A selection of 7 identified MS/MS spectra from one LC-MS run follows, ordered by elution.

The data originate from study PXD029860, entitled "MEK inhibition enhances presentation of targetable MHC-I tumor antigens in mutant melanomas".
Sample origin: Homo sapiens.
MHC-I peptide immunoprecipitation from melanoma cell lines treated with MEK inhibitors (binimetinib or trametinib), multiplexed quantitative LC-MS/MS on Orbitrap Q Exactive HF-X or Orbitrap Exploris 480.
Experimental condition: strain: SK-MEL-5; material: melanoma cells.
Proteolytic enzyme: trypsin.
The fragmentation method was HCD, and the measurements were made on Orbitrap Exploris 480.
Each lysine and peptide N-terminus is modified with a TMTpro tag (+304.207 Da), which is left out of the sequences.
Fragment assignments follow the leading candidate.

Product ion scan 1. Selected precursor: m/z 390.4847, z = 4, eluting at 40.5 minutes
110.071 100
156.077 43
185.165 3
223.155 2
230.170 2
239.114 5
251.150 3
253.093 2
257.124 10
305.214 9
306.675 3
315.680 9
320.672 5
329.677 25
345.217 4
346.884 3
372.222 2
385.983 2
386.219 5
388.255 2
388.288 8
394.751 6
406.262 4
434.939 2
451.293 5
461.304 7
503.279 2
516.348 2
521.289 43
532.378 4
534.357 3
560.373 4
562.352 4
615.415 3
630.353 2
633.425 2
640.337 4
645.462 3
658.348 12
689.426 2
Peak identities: 305.214: intact tag | 320.672: y6-H2O++ | 329.677: y6++ | 385.983: prec-H2O++++ | 386.219: y7++ | 640.337: y6-H2O | 658.348: y6 | 689.426: b4
Matches:
1) AAEIVLSALPDR | 90%

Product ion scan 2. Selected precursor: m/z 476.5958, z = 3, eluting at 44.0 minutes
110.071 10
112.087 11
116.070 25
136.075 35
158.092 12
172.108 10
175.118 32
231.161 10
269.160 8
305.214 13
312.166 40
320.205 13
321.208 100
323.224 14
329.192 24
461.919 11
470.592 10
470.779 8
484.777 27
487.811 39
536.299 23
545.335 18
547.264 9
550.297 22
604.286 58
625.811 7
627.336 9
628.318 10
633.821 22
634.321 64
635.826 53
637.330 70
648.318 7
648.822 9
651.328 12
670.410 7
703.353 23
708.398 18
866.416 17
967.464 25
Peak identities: 112.087: imm. R-NH3 | 136.075: imm. Y | 158.092: y1-NH3 | 175.118: y1 | 231.161: b1++ | 305.214: intact tag | 312.166: y3-NH3 | 329.192: y3 | 470.592: prec-H2O+++ | 484.777: b6++ | 545.335: b2-NH3 | 547.264: y5 | 550.297: b7++ | 604.286: y6 | 627.336: b9++ | 703.353: y7 | 708.398: b3-NH3 | 866.416: y8 | 967.464: y9
Matches:
1) RTYVGSMPGR | 99%

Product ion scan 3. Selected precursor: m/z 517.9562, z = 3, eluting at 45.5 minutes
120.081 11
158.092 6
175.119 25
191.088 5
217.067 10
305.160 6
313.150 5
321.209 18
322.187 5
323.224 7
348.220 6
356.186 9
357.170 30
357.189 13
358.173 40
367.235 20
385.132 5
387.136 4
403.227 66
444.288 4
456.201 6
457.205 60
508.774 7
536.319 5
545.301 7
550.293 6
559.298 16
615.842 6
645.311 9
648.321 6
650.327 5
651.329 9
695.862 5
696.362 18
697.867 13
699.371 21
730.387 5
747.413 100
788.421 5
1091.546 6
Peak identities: 120.081: imm. F | 158.092: y1-NH3 | 175.119: y1 | 305.160: y2-NH3 | 313.150: internal PNT | 322.187: y2 | 403.227: b4++ | 508.774: b6++ | 536.319: y4 | 550.293: b7-H2O++ | 559.298: b7++ | 615.842: b8++ | 730.387: y6-NH3 | 747.413: y6 | 788.421: b4-NH3 | 1091.546: y9
Matches:
1) RTQDPNTIFR | 99%

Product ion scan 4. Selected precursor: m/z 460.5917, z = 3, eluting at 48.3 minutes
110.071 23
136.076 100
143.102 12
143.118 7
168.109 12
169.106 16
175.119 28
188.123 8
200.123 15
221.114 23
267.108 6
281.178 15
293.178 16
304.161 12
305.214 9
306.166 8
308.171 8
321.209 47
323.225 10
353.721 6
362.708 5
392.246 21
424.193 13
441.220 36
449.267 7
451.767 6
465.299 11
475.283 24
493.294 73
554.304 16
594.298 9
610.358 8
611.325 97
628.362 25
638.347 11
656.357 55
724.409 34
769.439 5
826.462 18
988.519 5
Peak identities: 110.071: imm. H | 136.076: imm. Y | 175.119: y1 | 221.114: y3++ | 267.108: internal HE | 304.161: y2 | 305.214: intact tag | 306.166: y5++ | 308.171: internal GIH | 362.708: y6++ | 392.246: b1 | 424.193: y3-NH3 | 441.220: y3 | 465.299: a2 | 475.283: b2-H2O | 493.294: b2 | 554.304: y4 | 594.298: y5-NH3 | 611.325: y5 | 628.362: a3 | 638.347: b3-H2O | 656.357: b3 | 724.409: y6 | 769.439: b4 | 826.462: b5 | 988.519: y8
Matches:
1) STYLGIHER | 99%

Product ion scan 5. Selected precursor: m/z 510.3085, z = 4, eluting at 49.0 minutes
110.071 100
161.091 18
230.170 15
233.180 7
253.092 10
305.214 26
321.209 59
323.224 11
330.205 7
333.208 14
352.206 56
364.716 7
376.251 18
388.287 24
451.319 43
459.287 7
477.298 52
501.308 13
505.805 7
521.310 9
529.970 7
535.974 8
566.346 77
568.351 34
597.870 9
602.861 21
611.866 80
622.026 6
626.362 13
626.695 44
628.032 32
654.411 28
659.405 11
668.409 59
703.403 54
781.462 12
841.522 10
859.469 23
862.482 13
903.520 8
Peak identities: 110.071: imm. H | 253.092: internal HD | 305.214: intact tag | 352.206: y3++ | 376.251: b1 | 451.319: y1 | 459.287: b2-H2O | 477.298: b2 | 505.805: prec-H2O++++ | 521.310: y8+++ | 529.970: b9+++ | 566.346: y2 | 568.351: b5++ | 602.861: b6-H2O++ | 611.866: b6++ | 659.405: b7-H2O++ | 668.409: b7++ | 781.462: y8++ | 903.520: y5
Matches:
1) ATPEKSLHDK | 99%

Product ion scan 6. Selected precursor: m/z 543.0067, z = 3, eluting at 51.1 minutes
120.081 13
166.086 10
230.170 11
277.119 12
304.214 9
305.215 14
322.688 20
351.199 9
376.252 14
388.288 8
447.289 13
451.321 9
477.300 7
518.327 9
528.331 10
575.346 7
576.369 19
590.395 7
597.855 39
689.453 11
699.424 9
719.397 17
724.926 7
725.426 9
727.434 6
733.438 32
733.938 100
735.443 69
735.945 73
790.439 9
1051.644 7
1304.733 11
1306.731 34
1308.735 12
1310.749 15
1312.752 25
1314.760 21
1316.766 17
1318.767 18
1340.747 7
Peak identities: 304.214: y2++ | 305.215: intact tag | 376.252: b1 | 451.321: y1 | 477.300: b2 | 576.369: b3 | 590.395: y2-NH3 | 689.453: b4 | 1051.644: y6
Matches:
1) ATVLTTERK | 90%

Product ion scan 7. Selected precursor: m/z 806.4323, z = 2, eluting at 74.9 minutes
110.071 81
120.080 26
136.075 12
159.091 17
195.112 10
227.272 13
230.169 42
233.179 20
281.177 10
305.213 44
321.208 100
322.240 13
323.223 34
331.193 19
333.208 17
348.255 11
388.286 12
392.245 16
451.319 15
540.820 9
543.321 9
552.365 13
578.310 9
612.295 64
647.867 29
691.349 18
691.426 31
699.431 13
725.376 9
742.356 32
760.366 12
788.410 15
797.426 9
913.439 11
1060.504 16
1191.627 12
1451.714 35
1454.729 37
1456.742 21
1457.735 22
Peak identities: 120.080: imm. F | 305.213: intact tag | 392.245: b1 | 451.319: y1 | 552.365: y2 | 699.431: y3 | 725.376: b4 | 797.426: prec-H2O++ | 913.439: b6 | 1060.504: b7
Matches:
1) SGFEGMFTK | 90%